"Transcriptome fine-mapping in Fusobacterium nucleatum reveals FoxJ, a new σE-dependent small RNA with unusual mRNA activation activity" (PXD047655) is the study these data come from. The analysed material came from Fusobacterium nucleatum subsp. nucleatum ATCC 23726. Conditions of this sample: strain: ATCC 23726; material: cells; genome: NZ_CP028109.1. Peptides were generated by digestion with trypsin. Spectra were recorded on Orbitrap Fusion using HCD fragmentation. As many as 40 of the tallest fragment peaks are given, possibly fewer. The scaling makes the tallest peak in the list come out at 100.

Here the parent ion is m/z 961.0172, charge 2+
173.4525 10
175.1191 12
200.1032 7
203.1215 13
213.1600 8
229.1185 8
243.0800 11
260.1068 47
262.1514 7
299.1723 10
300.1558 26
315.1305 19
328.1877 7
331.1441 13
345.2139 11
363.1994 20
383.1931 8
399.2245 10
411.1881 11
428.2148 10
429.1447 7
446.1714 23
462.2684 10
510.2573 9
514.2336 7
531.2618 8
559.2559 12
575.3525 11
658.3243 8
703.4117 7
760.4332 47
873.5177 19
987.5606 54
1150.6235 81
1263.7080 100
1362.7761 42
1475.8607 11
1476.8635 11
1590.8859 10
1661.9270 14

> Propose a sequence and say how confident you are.
- MQADLVLYNIGQLVTSR | 99%

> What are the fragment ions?
1263.7080 is y_11 | 1150.6235 is y_10 | 987.5606 is y_9 | 260.1068 is b_2 | 760.4332 is y_7 | 1362.7761 is y_12 | 300.1558 is ADL internal | 446.1714 is b_4 | 363.1994 is y_3 | 315.1305 is QAD internal | 873.5177 is y_8 | 1661.9270 is y_15 | 331.1441 is b_3 | 559.2559 is b_5 | 175.1191 is y_1 | 243.0800 is b_2-NH3 | 575.3525 is y_5 | 1476.8635 is y_13 13C | 1475.8607 is y_13 | 399.2245 is ADLV internal | 299.1723 is IGQ internal | 428.2148 is QADL internal | 462.2684 is y_4 | 1590.8859 is y_14 | 213.1600 is LV internal | 531.2618 is a_5 | 229.1185 is DL internal | 658.3243 is b_6 | 328.1877 is DLV internal | 429.1447 is b_4-NH3 | 200.1032 is QA internal | 703.4117 is y_6 | 262.1514 is y_2